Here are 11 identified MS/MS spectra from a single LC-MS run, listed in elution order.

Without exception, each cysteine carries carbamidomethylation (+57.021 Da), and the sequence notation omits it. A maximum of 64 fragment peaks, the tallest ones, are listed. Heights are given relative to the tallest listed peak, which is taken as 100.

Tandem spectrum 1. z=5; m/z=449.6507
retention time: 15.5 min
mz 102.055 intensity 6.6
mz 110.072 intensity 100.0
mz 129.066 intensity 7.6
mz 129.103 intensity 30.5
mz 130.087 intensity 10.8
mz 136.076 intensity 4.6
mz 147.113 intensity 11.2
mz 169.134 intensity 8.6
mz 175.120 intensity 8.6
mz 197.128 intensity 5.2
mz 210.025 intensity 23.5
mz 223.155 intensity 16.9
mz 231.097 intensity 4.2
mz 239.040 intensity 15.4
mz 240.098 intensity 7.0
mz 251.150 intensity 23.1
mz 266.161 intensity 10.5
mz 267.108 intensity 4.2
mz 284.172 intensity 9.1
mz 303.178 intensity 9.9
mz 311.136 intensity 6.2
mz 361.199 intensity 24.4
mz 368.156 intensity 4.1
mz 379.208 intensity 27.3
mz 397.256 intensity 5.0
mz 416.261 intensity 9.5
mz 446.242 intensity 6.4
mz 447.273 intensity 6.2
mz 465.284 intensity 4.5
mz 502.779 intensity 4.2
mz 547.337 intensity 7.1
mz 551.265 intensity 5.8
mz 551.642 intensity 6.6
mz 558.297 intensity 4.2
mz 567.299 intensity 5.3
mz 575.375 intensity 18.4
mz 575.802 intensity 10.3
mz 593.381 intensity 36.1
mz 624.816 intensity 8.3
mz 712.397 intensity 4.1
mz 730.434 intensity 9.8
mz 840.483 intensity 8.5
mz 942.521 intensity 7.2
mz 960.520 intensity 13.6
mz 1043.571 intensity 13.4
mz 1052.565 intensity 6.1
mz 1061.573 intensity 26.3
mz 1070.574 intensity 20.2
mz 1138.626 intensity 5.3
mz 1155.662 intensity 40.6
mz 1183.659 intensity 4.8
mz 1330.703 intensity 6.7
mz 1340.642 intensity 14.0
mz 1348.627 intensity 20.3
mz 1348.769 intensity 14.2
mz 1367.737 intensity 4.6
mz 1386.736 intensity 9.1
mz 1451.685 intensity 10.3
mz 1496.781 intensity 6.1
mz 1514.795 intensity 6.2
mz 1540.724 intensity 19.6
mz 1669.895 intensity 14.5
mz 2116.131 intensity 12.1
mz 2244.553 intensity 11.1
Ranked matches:
1. HIQPVHKTEITTEHPVLHK - 99%
Backbone bonds with an ion: 12 of 18; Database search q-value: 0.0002; Protein's organism: Acanthamoeba castellanii
Fragment assignments:
  147.113 y1
  284.172 y2
  397.256 y3
  593.381 y5
  730.434 y6
  960.520 y8
  1061.573 y9
  1669.895 y14
  251.150 b2
  379.208 b3
  840.483 b7
  1070.574 b9
  1183.659 b10
  1514.795 b13
  129.103 y1-H2O
  130.087 y1-NH3
  266.161 y2-H2O
  942.521 y8-H2O
  1043.571 y9-H2O
  1386.736 y12-H2O
  361.199 b3-H2O
  1052.565 b9-H2O
  1367.737 b12-H2O
  1496.781 b13-H2O
  223.155 a2
  1155.662 a10
  446.242 prec-NH3^5+
  169.134 internal PV-CO
  197.128 internal PV
  231.097 internal TE
  267.108 internal EH
  368.156 internal TEH
  447.273 internal HPVL
  102.055 E immonium
  110.072 H immonium

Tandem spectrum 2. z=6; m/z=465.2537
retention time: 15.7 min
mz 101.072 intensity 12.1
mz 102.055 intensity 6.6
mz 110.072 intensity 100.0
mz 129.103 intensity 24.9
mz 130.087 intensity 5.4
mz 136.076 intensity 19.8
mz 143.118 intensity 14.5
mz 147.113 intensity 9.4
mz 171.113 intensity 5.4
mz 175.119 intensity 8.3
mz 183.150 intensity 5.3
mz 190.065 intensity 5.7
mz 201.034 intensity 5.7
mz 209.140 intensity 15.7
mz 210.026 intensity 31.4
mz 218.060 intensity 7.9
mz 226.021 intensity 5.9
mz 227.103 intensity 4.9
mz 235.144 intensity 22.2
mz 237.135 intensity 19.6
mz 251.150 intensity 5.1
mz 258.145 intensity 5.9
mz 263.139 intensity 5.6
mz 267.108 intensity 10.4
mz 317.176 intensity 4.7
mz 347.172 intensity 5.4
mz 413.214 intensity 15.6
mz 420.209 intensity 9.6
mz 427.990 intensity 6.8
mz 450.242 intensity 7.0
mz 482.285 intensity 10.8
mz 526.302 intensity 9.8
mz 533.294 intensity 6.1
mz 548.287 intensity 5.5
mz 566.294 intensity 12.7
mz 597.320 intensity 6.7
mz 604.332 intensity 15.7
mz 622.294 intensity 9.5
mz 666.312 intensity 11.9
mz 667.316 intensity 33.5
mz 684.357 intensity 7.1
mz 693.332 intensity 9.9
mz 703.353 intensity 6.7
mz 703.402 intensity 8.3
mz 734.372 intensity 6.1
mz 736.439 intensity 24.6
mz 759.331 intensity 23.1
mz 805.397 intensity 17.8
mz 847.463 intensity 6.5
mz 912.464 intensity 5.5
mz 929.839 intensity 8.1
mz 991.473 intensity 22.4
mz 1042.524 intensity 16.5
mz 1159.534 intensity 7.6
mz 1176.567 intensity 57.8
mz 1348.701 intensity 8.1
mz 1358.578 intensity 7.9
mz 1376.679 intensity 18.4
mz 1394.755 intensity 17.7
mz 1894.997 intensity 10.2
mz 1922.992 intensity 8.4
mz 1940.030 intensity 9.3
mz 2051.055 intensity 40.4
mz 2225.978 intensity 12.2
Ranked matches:
1. HVVTEHPEIIHKEHHVQPIIHEK - 90%
Backbone bonds with an ion: 10 of 22; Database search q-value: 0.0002; Protein's organism: Acanthamoeba castellanii
Fragment assignments:
  147.113 y1
  413.214 y3
  526.302 y4
  736.439 y6
  482.285 y8^2+
  237.135 b2
  566.294 b5
  703.353 b6
  1042.524 b9
  912.464 b15^2+
  1922.992 b16
  2051.055 b17
  684.357 b17^3+
  129.103 y1-H2O
  130.087 y1-NH3
  258.145 y2-H2O
  847.463 y7-NH3
  1348.701 y11-H2O
  548.287 b5-H2O
  209.140 a2
  1894.997 a16
  101.072 Q immonium
  102.055 E immonium
  110.072 H immonium

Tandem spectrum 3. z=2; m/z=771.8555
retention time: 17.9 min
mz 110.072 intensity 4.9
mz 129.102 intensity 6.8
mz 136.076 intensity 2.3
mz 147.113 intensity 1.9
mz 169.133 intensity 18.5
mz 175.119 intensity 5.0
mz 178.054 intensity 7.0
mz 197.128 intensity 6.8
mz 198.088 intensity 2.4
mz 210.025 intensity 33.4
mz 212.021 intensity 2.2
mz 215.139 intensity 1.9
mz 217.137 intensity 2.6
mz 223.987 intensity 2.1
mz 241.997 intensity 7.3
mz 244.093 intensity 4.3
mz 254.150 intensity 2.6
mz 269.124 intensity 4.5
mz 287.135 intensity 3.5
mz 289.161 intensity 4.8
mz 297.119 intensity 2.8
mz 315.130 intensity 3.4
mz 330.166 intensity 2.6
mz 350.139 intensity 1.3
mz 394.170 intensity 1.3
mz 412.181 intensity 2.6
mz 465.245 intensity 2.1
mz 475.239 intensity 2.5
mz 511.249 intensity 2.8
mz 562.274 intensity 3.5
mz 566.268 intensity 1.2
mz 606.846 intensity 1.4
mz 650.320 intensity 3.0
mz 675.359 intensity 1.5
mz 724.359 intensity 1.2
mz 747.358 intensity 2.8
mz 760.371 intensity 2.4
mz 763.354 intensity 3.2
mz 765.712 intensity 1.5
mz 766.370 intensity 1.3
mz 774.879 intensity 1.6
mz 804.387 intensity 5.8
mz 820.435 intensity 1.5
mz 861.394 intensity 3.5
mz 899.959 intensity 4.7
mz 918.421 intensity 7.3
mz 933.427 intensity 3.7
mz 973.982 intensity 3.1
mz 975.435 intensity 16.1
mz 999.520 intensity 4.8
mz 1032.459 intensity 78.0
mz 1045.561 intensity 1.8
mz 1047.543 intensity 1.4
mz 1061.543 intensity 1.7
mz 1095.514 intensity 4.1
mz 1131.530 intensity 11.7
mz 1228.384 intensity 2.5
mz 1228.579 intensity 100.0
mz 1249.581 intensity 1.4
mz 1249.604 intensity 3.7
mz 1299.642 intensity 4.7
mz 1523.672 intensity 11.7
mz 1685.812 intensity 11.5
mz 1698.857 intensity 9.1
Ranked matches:
1. EGGAPVGGGGGGQSWGGR - 99%
Backbone bonds with an ion: 13 of 17; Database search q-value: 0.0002; Protein's organism: Acanthamoeba castellanii
Fragment assignments:
  175.119 y1
  289.161 y3
  475.239 y4
  562.274 y5
  747.358 y7
  804.387 y8
  861.394 y9
  918.421 y10
  975.435 y11
  1032.459 y12
  1131.530 y13
  566.268 y13^2+
  1228.579 y14
  1299.642 y15
  650.320 y15^2+
  244.093 b3
  315.130 b4
  412.181 b5
  511.249 b6
  297.119 b4-H2O
  394.170 b5-H2O
  287.135 a4
  763.354 prec-NH3^2+
  169.133 internal PV-CO
  197.128 internal PV
  254.150 internal PVG

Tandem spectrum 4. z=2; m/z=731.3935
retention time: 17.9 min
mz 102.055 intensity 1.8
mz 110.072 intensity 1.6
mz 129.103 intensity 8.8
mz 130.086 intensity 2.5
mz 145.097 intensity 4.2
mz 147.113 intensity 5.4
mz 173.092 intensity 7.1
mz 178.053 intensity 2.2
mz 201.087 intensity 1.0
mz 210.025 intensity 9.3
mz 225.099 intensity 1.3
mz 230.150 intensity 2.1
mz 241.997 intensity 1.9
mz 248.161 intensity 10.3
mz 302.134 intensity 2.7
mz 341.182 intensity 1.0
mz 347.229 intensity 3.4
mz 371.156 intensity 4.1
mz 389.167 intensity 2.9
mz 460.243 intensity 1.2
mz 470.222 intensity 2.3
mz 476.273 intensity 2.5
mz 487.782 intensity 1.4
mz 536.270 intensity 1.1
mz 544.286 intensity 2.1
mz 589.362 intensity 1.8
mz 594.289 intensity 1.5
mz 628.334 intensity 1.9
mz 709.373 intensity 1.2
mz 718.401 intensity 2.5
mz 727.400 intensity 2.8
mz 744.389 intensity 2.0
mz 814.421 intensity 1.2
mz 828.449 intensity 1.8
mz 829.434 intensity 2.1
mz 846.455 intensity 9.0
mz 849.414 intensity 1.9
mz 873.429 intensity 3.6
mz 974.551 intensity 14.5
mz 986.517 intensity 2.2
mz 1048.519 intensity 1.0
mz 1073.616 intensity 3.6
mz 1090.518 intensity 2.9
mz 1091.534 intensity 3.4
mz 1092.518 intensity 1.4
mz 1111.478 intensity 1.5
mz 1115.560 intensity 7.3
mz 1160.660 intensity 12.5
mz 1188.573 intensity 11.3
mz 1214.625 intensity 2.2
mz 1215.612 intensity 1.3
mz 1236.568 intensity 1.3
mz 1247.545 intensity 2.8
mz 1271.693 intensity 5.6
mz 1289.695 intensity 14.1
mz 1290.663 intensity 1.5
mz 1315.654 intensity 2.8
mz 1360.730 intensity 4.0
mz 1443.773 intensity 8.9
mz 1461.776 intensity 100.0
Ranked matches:
1. TAESVKQEIEVTK - 99%
Backbone bonds with an ion: 12 of 12; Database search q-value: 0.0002; Protein's organism: Acanthamoeba castellanii
Fragment assignments:
  147.113 y1
  248.161 y2
  347.229 y3
  476.273 y4
  589.362 y5
  718.401 y6
  846.455 y7
  974.551 y8
  487.782 y8^2+
  1073.616 y9
  1160.660 y10
  1289.695 y11
  1360.730 y12
  173.092 b2
  302.134 b3
  389.167 b4
  744.389 b7
  873.429 b8
  986.517 b9
  1115.560 b10
  1214.625 b11
  129.103 y1-H2O
  130.086 y1-NH3
  230.150 y2-H2O
  828.449 y7-H2O
  829.434 y7-NH3
  1271.693 y11-H2O
  371.156 b4-H2O
  470.222 b5-H2O
  145.097 a2
  1461.776 prec
  201.087 internal AE
  102.055 E immonium

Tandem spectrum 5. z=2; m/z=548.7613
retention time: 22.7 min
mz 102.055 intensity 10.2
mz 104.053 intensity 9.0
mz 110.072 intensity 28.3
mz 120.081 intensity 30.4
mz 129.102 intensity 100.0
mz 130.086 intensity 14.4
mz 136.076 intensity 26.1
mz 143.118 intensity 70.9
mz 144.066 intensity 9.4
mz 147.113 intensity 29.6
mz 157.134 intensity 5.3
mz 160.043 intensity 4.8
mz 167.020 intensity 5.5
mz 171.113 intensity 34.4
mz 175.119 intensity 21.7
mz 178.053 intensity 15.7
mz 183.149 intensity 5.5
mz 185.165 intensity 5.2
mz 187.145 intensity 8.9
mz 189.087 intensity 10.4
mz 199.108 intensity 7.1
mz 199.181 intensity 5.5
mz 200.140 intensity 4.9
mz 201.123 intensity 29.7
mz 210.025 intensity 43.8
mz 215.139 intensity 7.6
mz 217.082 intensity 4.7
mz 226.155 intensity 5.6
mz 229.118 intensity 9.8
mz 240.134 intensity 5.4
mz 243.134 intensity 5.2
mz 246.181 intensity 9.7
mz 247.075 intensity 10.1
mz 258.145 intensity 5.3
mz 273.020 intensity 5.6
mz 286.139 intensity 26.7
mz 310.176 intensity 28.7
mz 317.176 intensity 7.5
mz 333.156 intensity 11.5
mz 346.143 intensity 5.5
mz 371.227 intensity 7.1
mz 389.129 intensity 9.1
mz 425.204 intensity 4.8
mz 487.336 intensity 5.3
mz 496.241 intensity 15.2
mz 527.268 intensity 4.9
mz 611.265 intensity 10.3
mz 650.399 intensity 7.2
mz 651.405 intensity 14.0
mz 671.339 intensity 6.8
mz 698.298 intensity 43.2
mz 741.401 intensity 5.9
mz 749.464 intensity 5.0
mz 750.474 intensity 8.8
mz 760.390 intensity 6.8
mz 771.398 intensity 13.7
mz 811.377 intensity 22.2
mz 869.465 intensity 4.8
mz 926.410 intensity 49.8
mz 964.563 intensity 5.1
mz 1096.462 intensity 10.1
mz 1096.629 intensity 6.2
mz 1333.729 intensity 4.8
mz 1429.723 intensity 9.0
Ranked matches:
1. GLDLSDADYK - 99%
Backbone bonds with an ion: 8 of 9; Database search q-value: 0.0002; Protein's organism: Acanthamoeba castellanii
Fragment assignments:
  147.113 y1
  310.176 y2
  425.204 y3
  496.241 y4
  611.265 y5
  698.298 y6
  811.377 y7
  926.410 y8
  171.113 b2
  286.139 b3
  129.102 y1-H2O
  130.086 y1-NH3
  143.118 a2
  258.145 a3
  389.129 internal SDAD
  136.076 Y immonium

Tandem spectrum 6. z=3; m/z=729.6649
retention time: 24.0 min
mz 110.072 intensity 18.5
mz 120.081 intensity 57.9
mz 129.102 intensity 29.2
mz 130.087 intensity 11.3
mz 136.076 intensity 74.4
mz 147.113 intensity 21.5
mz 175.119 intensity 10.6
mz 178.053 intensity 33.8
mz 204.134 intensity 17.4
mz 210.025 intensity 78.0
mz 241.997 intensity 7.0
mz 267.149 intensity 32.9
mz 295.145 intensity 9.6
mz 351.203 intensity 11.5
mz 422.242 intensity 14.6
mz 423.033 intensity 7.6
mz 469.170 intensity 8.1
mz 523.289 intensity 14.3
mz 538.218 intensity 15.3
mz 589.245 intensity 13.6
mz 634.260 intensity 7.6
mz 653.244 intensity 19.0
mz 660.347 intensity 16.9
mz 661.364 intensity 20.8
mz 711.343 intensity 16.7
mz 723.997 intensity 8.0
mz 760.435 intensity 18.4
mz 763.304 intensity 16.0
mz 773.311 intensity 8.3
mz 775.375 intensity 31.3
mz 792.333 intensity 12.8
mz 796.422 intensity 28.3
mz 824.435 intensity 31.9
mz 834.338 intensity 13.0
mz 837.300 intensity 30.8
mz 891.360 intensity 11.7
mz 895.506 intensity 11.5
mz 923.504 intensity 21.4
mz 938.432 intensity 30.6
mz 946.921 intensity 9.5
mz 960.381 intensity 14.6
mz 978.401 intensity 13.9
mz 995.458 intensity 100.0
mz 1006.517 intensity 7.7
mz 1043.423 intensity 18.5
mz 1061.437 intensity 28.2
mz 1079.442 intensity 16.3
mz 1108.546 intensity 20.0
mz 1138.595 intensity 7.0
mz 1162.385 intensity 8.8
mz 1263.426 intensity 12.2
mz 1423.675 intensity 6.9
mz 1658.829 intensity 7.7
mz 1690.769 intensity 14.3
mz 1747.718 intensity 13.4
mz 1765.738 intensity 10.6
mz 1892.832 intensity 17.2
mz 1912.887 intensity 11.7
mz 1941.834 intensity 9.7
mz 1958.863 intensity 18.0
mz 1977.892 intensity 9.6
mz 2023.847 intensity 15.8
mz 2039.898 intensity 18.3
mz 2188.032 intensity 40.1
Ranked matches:
1. FFSDHEAGSTLGYDHTAFGK - 99%
Backbone bonds with an ion: 18 of 19; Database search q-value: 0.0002; Protein's organism: Acanthamoeba castellanii
Fragment assignments:
  147.113 y1
  204.134 y2
  351.203 y3
  422.242 y4
  523.289 y5
  660.347 y6
  775.375 y7
  938.432 y8
  995.458 y9
  1108.546 y10
  1690.769 y16
  1892.832 y18
  946.921 y18^2+
  2039.898 y19
  295.145 b2
  634.260 b5
  763.304 b6
  834.338 b7
  891.360 b8
  978.401 b9
  1079.442 b10
  1765.738 b16
  129.102 y1-H2O
  130.087 y1-NH3
  960.381 b9-H2O
  1061.437 b10-H2O
  1747.718 b16-H2O
  267.149 a2
  723.997 prec-NH3^3+
  469.170 internal SDHE
  110.072 H immonium
  120.081 F immonium
  136.076 Y immonium

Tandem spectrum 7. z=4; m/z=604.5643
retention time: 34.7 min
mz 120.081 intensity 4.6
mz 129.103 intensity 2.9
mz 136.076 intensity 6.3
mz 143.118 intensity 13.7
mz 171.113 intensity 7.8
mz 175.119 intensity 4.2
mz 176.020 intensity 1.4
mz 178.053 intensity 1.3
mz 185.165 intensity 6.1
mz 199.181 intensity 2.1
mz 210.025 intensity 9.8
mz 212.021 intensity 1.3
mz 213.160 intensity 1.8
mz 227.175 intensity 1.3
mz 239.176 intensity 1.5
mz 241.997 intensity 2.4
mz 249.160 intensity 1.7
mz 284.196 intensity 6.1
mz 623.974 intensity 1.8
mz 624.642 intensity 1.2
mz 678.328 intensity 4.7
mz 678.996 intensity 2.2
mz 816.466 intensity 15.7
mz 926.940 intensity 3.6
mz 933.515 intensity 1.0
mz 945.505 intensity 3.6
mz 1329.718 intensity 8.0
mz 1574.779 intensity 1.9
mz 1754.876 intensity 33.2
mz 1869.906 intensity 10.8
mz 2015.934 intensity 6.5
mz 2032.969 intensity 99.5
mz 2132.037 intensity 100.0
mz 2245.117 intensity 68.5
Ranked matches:
1. GLLVYDYFDRVEEARTELAR - 90%
Backbone bonds with an ion: 9 of 19; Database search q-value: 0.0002; Protein's organism: Acanthamoeba castellanii
Fragment assignments:
  175.119 y1
  816.466 y7
  945.505 y8
  1329.718 y11
  1754.876 y14
  1869.906 y15
  623.974 y15^3+
  2032.969 y16
  678.328 y16^3+
  2132.037 y17
  2245.117 y18
  171.113 b2
  284.196 b3
  1574.779 y13-NH3
  926.940 y15-NH3^2+
  2015.934 y16-NH3
  143.118 a2
  185.165 internal LV-CO
  199.181 internal LL-CO
  213.160 internal LV
  227.175 internal LL
  120.081 F immonium
  136.076 Y immonium

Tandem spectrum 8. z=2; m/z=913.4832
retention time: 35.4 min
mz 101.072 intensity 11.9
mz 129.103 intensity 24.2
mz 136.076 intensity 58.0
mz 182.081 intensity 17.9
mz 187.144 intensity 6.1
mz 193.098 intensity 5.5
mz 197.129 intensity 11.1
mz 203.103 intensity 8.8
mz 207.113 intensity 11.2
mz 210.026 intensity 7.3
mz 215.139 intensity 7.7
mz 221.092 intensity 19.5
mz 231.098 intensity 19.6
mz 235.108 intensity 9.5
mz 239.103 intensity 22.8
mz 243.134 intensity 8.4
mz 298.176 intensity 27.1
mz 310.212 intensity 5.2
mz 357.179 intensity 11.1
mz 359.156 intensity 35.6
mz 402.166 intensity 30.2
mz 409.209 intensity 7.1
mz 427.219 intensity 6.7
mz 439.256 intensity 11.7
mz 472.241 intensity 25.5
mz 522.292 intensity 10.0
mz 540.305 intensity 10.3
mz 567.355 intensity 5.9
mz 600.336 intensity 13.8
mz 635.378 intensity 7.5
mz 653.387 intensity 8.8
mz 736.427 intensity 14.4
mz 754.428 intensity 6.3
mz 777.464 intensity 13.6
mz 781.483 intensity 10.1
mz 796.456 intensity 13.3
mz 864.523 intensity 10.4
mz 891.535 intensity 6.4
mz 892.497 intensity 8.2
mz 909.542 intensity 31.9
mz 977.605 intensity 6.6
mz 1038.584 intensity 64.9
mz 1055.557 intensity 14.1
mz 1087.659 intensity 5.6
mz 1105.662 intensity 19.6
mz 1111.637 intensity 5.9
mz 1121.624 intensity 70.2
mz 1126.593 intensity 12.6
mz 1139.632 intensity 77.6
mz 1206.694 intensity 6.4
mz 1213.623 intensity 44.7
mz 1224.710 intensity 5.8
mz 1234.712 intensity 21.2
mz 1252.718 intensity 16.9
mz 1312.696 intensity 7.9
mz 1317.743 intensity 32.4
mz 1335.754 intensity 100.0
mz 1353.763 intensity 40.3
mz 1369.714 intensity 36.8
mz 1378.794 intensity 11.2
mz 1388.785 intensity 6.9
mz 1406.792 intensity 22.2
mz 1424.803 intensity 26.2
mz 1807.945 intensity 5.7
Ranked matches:
1. TEQLKPVLETLTAYGY - 99%
Backbone bonds with an ion: 13 of 15; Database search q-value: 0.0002; Protein's organism: Acanthamoeba castellanii
Fragment assignments:
  182.081 y1
  239.103 y2
  402.166 y3
  231.098 b2
  359.156 b3
  472.241 b4
  600.336 b5
  796.456 b7
  909.542 b8
  1038.584 b9
  1139.632 b10
  1252.718 b11
  1353.763 b12
  1424.803 b13
  221.092 y2-H2O
  891.535 b8-H2O
  1121.624 b10-H2O
  1234.712 b11-H2O
  1335.754 b12-H2O
  1406.792 b13-H2O
  203.103 a2
  1111.637 a10
  187.144 internal TL-CO
  197.129 internal PV
  207.113 internal AY-CO
  215.139 internal TL
  235.108 internal AY
  243.134 internal LE
  310.212 internal PVL
  439.256 internal PVLE
  540.305 internal PVLET
  653.387 internal PVLETL
  101.072 Q immonium
  136.076 Y immonium

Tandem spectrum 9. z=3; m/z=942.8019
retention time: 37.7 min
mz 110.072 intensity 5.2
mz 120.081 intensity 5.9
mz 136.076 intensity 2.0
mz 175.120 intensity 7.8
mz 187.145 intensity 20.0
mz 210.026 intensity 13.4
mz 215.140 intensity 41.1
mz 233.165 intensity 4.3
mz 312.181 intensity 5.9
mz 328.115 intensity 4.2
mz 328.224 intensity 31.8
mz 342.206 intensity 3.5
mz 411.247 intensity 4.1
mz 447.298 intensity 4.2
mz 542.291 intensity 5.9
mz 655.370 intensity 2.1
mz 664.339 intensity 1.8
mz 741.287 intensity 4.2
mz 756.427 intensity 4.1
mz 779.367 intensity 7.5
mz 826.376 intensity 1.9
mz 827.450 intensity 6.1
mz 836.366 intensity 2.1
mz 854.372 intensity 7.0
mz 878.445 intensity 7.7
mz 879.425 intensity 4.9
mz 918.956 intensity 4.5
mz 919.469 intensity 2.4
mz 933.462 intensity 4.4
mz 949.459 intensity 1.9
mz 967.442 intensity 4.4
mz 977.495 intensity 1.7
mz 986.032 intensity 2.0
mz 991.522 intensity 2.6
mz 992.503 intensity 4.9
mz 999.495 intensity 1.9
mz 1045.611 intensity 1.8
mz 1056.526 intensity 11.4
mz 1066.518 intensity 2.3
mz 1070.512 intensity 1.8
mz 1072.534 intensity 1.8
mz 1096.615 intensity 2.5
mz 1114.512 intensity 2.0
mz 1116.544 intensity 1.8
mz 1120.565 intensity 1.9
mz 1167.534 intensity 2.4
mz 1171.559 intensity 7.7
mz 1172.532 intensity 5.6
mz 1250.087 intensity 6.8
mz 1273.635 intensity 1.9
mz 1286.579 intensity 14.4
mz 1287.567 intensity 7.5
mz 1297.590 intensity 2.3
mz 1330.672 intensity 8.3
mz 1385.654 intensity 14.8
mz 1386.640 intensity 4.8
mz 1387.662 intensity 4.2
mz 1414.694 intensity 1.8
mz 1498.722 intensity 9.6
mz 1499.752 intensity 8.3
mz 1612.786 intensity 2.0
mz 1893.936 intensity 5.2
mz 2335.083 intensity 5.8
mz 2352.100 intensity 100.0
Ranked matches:
1. TLLFPDDMGPQLIVDDGGDATLMVHR - 99%
Backbone bonds with an ion: 19 of 25; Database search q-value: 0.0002; Protein's organism: Acanthamoeba castellanii
Fragment assignments:
  175.120 y1
  312.181 y2
  411.247 y3
  542.291 y4
  655.370 y5
  756.427 y6
  827.450 y7
  999.495 y9
  1056.526 y10
  1171.559 y11
  1286.579 y12
  1385.654 y13
  1498.722 y14
  918.956 y17^2+
  1893.936 y18
  1070.512 y20^2+
  2352.100 y22
  1250.087 y23^2+
  215.140 b2
  328.224 b3
  2335.083 y22-NH3
  1167.534 y22-H2O^2+
  187.145 a2
  328.115 internal PDD
  110.072 H immonium
  120.081 F immonium

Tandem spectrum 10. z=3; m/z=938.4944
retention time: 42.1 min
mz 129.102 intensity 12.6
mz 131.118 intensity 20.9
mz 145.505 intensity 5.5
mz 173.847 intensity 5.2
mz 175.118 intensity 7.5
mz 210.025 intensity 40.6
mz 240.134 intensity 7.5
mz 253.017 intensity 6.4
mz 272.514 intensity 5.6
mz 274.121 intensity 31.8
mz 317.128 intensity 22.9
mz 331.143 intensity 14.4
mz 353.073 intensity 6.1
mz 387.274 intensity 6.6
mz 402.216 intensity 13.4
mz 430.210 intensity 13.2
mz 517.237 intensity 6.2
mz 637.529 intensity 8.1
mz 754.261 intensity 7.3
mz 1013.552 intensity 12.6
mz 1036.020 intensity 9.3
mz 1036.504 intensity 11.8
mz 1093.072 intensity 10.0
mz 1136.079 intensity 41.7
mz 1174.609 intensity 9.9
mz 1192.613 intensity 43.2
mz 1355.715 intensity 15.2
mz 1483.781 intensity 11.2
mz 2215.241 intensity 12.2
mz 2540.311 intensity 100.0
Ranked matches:
1. LCGVLSLCDLAQKLNDNNLLGDLVR - 90%
Backbone bonds with an ion: 9 of 24; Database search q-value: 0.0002; Protein's organism: Acanthamoeba castellanii
Fragment assignments:
  175.118 y1
  387.274 y3
  1355.715 y12
  1036.020 y18^2+
  1136.079 y20^2+
  1192.613 y21^2+
  274.121 b2
  331.143 b3
  430.210 b4
  2540.311 b23
  402.216 a4
  317.128 internal CGV

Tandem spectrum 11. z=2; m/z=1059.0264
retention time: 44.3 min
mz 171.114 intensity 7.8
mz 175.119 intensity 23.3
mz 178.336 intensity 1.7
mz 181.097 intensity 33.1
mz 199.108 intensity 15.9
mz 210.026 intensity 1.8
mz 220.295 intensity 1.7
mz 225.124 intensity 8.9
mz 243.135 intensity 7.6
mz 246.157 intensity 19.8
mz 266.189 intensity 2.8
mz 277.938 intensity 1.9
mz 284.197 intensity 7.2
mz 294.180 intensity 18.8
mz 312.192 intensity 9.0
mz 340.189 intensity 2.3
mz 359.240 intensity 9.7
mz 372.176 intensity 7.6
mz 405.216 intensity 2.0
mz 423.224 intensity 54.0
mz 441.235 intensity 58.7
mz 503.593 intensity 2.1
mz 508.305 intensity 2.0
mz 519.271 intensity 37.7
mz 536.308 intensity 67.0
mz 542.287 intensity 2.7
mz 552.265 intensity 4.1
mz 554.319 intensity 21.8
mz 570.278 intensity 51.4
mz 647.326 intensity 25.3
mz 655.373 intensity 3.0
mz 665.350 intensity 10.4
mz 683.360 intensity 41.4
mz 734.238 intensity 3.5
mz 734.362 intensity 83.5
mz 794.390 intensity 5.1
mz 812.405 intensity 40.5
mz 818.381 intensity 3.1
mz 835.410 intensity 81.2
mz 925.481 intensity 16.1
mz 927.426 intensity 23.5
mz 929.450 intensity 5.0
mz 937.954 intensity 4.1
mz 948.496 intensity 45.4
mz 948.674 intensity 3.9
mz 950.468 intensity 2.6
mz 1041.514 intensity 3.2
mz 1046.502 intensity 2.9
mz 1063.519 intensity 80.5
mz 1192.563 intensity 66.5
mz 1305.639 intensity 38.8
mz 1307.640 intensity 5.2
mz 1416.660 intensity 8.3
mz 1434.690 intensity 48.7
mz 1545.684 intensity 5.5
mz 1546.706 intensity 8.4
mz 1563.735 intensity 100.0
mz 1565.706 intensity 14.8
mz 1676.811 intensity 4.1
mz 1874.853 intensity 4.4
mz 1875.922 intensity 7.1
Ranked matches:
1. (+42.01)-SLPTIEELEDLTSQCLAR - 99%
Backbone bonds with an ion: 16 of 17; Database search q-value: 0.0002; Protein's organism: Acanthamoeba castellanii
Fragment assignments:
  175.119 y1
  246.157 y2
  359.240 y3
  519.271 y4
  647.326 y5
  734.362 y6
  835.410 y7
  948.496 y8
  1063.519 y9
  1192.563 y10
  1305.639 y11
  1434.690 y12
  1563.735 y13
  1676.811 y14
  937.954 y16^2+
  243.135 b2
  340.189 b3
  441.235 b4
  554.319 b5
  683.360 b6
  812.405 b7
  925.481 b8
  818.381 y7-NH3
  1046.502 y9-NH3
  1546.706 y13-NH3
  929.450 y16-NH3^2+
  225.124 b2-H2O
  423.224 b4-H2O
  536.308 b5-H2O
  665.350 b6-H2O
  794.390 b7-H2O
  312.192 a3
  171.114 internal PT-CO
  181.097 internal PT-H2O
  199.108 internal PT
  372.176 internal IEE
  570.278 internal PTIEE

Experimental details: Organism: Acanthamoeba castellanii str. Neff. Proteomic identification of cyst wall proteins of Acanthamoeba castellanii from purified mature cyst walls. Biological replicates were digested in solution or in gel with trypsin or chymotrypsin and analysed by LC-MS/MS to identify lectin families. Cysts bead-beaten, cyst walls purified on Percoll gradient and membrane filtration, reduced, alkylated, trypsin or chymotrypsin digestion; C18 nanoUPLC, 2-40% ACN gradient 40 or 90 min, Q Exactive or Q Exactive HF, data-dependent. The sample: strain: Neff; material: purified mature cyst walls. The digestion used trypsin.